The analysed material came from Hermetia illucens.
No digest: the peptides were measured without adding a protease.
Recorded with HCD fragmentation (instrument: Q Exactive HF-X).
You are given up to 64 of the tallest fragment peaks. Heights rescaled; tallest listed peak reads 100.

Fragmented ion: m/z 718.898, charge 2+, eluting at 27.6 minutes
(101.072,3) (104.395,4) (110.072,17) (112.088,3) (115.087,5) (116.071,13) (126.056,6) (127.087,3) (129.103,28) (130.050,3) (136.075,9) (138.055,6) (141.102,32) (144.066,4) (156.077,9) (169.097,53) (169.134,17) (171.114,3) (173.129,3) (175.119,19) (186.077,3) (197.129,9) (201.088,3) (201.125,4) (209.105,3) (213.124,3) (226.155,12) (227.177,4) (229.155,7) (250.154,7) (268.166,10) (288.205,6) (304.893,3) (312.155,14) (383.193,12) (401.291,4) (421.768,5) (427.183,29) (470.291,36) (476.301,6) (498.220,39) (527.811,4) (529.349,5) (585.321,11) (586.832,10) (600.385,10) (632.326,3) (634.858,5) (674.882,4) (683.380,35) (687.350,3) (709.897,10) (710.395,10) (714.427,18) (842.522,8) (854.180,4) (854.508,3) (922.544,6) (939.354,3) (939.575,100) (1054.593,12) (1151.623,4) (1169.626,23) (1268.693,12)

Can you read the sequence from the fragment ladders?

The precursor's neutral mass is 1435.781 Da, given m/z 718.898 and charge 2+.

For the y series, read from the C-terminus and start from water plus a proton (19.018):
y1 175.119: +156.101 = R
y2 288.205: +113.086 = L/I
y3 401.291: +113.086 = L/I
y4 529.349: +128.058 = Q
y5 600.385: +71.036 = A
y6 714.427: +114.042 = N
y7 842.522: +128.095 = K
y8 939.575: +97.053 = P
y9 1054.593: +115.018 = D
y10 1169.626: +115.033 = D
y11 1268.693: +99.067 = V
Taking the last y ion from MH+ leaves 168.10 = a gap that fits A + P (order open)

The b-ion series, read from the N-terminus, with a start of 1.007 (one proton):
b2 169.097: +168.090 = a gap that fits A + P (order open)
b3 268.166: +99.069 = V
b4 383.193: +115.027 = D
b5 498.220: +115.027 = D

What the steps support is [gap 168.090]VDDPKNAQLLR; they leave the rest open. Any L could be I.

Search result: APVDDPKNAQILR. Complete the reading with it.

AP weighs 168.090, for the gap of 168.090.
The peptide's calculated mass is 1435.778 Da.

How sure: high, 99%
Assignments: 101.072 -> imm. Q, 112.088 -> imm. R-NH3, 141.102 -> a2, 169.097 -> b2, 169.134 -> internal PV-CO, 175.119 -> y1, 197.129 -> internal PV, 226.155 -> internal PK, 227.177 -> internal IL, 250.154 -> b3-H2O, 268.166 -> b3, 288.205 -> y2, 312.155 -> internal PVD, 383.193 -> b4, 401.291 -> y3, 421.768 -> y7++, 427.183 -> internal PVDD, 470.291 -> y8++, 498.220 -> b5, 527.811 -> y9++, 529.349 -> y4, 585.321 -> y10++, 600.385 -> y5, 634.858 -> y11++, 683.380 -> y12++, 709.897 -> parent-H2O++, 710.395 -> parent-NH3++, 714.427 -> y6, 842.522 -> y7, 922.544 -> y8-NH3, 939.575 -> y8, 1054.593 -> y9, 1151.623 -> y10-H2O, 1169.626 -> y10, 1268.693 -> y11